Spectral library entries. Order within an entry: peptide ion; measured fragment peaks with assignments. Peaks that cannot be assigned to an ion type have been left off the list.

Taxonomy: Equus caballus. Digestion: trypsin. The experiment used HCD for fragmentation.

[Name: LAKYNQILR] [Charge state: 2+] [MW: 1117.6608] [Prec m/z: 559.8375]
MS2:
157.134:160 [a(2)]
158.093:56 [y(1)-NH3]
175.119:326 [y(1)]
185.129:48 [b(2)]
199.180:34 [internal-IL-CO]
200.139:182 [internal-AK]
227.176:14 [internal-IL]
243.109:54 [internal-NQ]
271.177:40 [y(2)-NH3]
278.113:44 [internal-YN]
288.201:64 [y(2)]
292.167:13 [internal-KY]
356.193:30 [internal-NQI]
363.202:13 [internal-AKY]
401.289:55 [y(3)]
406.170:56 [internal-YNQ]
458.276:14 [b(4)-H2O]
459.265:45 [b(4)-NH3]
467.777:166 [y(7)²⁺]
476.288:69 [b(4)]
503.293:73 [y(8)²⁺]
512.315:13 [y(4)-NH3]
519.258:32 [internal-YNQI]
529.346:99 [y(4)]
626.363:51 [y(5)-NH3]
643.390:446 [y(5)]
789.419:61 [y(6)-NH3]
806.453:999 [y(6)]
917.521:38 [y(7)-NH3]
934.548:248 [y(7)]
988.553:11 [y(8)-NH3]
1005.585:102 [y(8)]
Confidence: almost certain

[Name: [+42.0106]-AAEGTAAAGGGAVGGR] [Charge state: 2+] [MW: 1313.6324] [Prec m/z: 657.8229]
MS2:
158.093:89 [y(1)-NH3]
175.119:368 [y(1)]
185.092:427 [b(2)]
201.087:333 [internal-AE]
258.108:135 [internal-AEG]
314.136:427 [b(3)]
371.156:119 [b(4)]
454.194:543 [b(5)-H2O]
525.233:432 [b(6)-H2O]
543.242:100 [b(6)]
573.311:177 [y(7)]
630.333:999 [y(8)]
701.370:905 [y(9)]
772.408:718 [y(10)]
843.446:167 [y(11)]
1001.516:126 [y(13)]
Confidence: almost certain

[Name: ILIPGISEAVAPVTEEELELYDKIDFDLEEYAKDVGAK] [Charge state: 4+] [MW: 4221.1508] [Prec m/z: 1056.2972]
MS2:
141.102:46 [internal-AP-CO]
143.118:82 [internal-GI-CO]
147.113:91 [y(1)]
155.081:459 [internal-PG]
169.097:59 [internal-AP]
169.133:176 [internal-PV-CO]
171.113:79 [internal-GI]
197.128:119 [internal-PV]
199.180:682 [a(2)]
201.087:53 [internal-EA]
201.123:75 [y(2)-NH3]
215.139:49 [internal-EL-CO]
217.081:141 [internal-SE]
227.175:999 [b(2)]
231.097:86 [internal-TE]
241.081:50 [internal-EE-H2O]
243.133:97 [internal-EL]
244.129:66 [internal-DK]
259.092:91 [internal-EE]
268.165:357 [internal-IPG]
270.108:47 [internal-SEA-H2O]
275.171:152 [y(3)]
280.165:97 [internal-PVT-H2O]
288.118:276 [internal-SEA]
298.176:93 [internal-PVT]
339.202:45 [internal-AVAP]
340.259:63 [b(3)]
355.198:146 [internal-PGIS]
360.139:63 [internal-TEE]
372.177:51 [internal-EEL]
374.239:365 [y(4)]
381.250:78 [internal-LIPG]
387.187:119 [internal-GISE]
427.218:75 [internal-PVTE]
471.254:67 [y(5)-H2O]
484.240:176 [internal-PGISE]
489.182:44 [internal-TEEE]
489.265:199 [y(5)]
494.333:93 [b(5)]
555.277:351 [y(10)²⁺]
617.362:158 [y(6)]
685.303:146 [internal-PVTEEE]
688.400:170 [y(7)]
851.463:182 [y(8)]
920.968:53 [y(16)²⁺]
978.482:51 [y(17)²⁺]
980.503:137 [y(9)]
1053.519:74 [y(27)³⁺]
1060.017:70 [y(18)²⁺]
1109.549:111 [y(10)]
1116.558:63 [y(19)²⁺]
1181.079:46 [y(20)²⁺]
1222.632:99 [y(11)]
1237.627:41 [y(21)²⁺]
1337.661:59 [y(12)]
1481.713:56 [y(25)²⁺]
1484.725:84 [y(13)]
1579.758:115 [y(27)²⁺]
1599.752:109 [y(14)]
1615.278:56 [y(28)²⁺]
1712.842:59 [y(15)]
1840.927:44 [y(16)]
Confidence: almost certain

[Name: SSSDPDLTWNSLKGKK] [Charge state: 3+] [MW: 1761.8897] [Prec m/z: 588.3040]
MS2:
147.076:819 [a(2)]
147.113:200 [y(1)]
157.061:378 [b(2)-H2O]
159.092:218 [imm W]
175.071:643 [b(2)]
185.056:53 [internal-SD-H2O]
185.092:243 [internal-DP-CO]
186.124:120 [internal-KG]
187.145:36 [internal-LT-CO]
201.123:96 [internal-SL]
202.083:34 [internal-NS]
203.066:107 [internal-SD]
213.087:999 [internal-DP]
215.139:36 [internal-LT]
229.118:48 [internal-DL]
242.186:32 [internal-LK]
244.093:167 [b(3)-H2O]
260.140:58 [internal-TW-CO]
272.088:112 [internal-SSD-H2O]
275.209:48 [y(2)]
288.134:74 [internal-TW]
290.098:47 [internal-SSD]
297.156:26 [internal-NSL-H2O]
301.130:56 [internal-WN]
314.218:176 [y(3)-H2O]
315.167:52 [internal-NSL]
326.171:294 [internal-PDL]
328.114:181 [internal-DPD]
330.167:35 [internal-DLT]
332.229:271 [y(3)]
359.120:76 [b(4)-H2O]
377.130:77 [b(4)]
388.161:44 [internal-WNS]
415.145:31 [internal-SDPD]
427.219:118 [internal-PDLT]
441.199:34 [internal-DPDL]
442.314:40 [y(4)-H2O]
460.325:197 [y(4)]
480.785:71 [y(8)²⁺]
489.207:38 [internal-TWNS]
522.798:25 [y(9)-NH3²⁺]
531.310:116 [y(9)²⁺]
573.409:85 [y(5)]
645.364:117 [y(11)²⁺]
660.440:188 [y(6)]
684.884:102 [y(12)-H2O²⁺]
685.385:134 [y(12)-NH3²⁺]
693.891:624 [y(12)²⁺]
751.406:41 [y(13)²⁺]
756.472:33 [y(7)-H2O]
757.460:52 [y(7)-NH3]
774.484:347 [y(7)]
794.921:71 [y(14)²⁺]
942.554:37 [y(8)-H2O]
943.541:49 [y(8)-NH3]
960.564:414 [y(8)]
1043.600:30 [y(9)-H2O]
1061.611:462 [y(9)]
1174.697:130 [y(10)]
1272.706:29 [y(11)-NH3]
1289.726:110 [y(11)]
1386.779:34 [y(12)]
Confidence: almost certain